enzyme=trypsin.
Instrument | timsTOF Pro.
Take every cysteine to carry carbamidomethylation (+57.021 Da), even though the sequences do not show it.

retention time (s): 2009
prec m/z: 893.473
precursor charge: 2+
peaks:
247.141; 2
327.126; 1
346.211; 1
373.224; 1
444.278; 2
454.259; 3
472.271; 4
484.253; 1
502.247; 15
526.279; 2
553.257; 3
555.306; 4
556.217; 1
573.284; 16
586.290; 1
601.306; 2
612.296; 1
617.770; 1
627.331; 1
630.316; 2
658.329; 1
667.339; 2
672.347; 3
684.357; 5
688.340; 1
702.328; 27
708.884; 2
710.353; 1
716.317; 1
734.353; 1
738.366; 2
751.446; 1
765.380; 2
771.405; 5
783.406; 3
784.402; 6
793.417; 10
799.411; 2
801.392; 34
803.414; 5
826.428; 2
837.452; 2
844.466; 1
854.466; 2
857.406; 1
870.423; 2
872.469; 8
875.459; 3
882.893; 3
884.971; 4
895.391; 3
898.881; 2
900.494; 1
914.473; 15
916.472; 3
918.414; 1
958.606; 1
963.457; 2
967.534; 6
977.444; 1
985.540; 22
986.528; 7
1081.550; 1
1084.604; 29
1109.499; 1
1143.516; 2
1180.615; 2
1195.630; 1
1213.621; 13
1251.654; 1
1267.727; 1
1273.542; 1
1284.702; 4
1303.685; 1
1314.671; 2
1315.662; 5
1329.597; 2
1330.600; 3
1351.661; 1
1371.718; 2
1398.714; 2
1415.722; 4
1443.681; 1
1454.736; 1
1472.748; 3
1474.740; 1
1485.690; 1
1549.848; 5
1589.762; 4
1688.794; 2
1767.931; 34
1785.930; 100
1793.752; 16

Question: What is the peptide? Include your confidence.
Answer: SLLGTTEVAIVEAPEEK
Est. probability: 99%
Alternatives: none in contention

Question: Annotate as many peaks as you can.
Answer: 1785.930 is prec+; 801.392 is y7+; 1084.604 is b11+; 702.328 is y6+; 985.540 is b10+; 573.284 is y5+; 914.473 is y8+; 502.247 is y4+; 1213.621 is y11+; 793.417 is y15++; 872.469 is b9+; 784.402 is y15-H2O++; 967.534 is b10-H2O+; 684.357 is b7-H2O+; 1284.702 is b13+; 884.971 is prec-NH3++; 555.306 is b6-H2O+; 472.271 is b5+; 1415.722 is y13+; 454.259 is b5-H2O+; 783.406 is b8-H2O+; 1472.748 is y14+; 854.466 is b9-H2O+; 1398.714 is y13-NH3+; 444.278 is a5+; 1314.671 is y12+; 844.466 is a9+; 1195.630 is y11-H2O+; 484.253 is y9-H2O++; 1454.736 is y14-H2O+